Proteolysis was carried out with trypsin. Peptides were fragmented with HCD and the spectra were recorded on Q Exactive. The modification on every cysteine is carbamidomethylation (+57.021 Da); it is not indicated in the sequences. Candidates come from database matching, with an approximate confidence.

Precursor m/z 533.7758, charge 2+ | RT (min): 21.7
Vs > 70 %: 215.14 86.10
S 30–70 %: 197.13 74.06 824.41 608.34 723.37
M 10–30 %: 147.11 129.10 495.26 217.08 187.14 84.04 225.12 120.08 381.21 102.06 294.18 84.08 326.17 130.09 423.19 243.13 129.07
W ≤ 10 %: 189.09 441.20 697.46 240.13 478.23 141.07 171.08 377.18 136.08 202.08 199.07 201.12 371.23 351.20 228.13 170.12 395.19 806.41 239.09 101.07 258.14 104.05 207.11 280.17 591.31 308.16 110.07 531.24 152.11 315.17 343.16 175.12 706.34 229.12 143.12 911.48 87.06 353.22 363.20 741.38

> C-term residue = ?
Lysine, K.

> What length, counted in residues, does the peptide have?
It contains 9 residues.

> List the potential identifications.
ELTDLNSFK, probability 99%

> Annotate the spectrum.
147.11 y1; 294.18 y2; 381.21 y3; 495.26 y4; 608.34 y5; 723.37 y6; 824.41 y7; 243.13 b2; 129.10 y1-H2O; 130.09 y1-NH3; 363.20 y3-H2O; 478.23 y4-NH3; 591.31 y5-NH3; 706.34 y6-NH3; 806.41 y7-H2O; 225.12 b2-H2O; 326.17 b3-H2O; 441.20 b4-H2O; 102.06 a1; 215.14 a2; 189.09 internal TD-CO; 199.07 internal TD-H2O; 201.12 internal DL-CO; 202.08 internal NS; 217.08 internal TD; 228.13 internal LN; 229.12 internal DL; 315.17 internal LNS; 343.16 internal DLN; 74.06 imm T; 84.04 imm E-H2O; 84.08 imm K-NH3; 86.10 imm L/I; 87.06 imm N; 120.08 imm F

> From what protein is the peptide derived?
Extracellular solute-binding protein family 3 (Cthe_2789, A3DJ59, Acetivibrio thermocellus), residues 141 to 149.

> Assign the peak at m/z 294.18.
At m/z 294.18 the ion is y2, which denotes the last 2 residues (FK), charge 1+.

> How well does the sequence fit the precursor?
Calculation gives m/z 533.7744, hence an error of +2.6 ppm.

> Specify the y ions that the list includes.
y1, y2, y3, y4, y5, y6 and y7.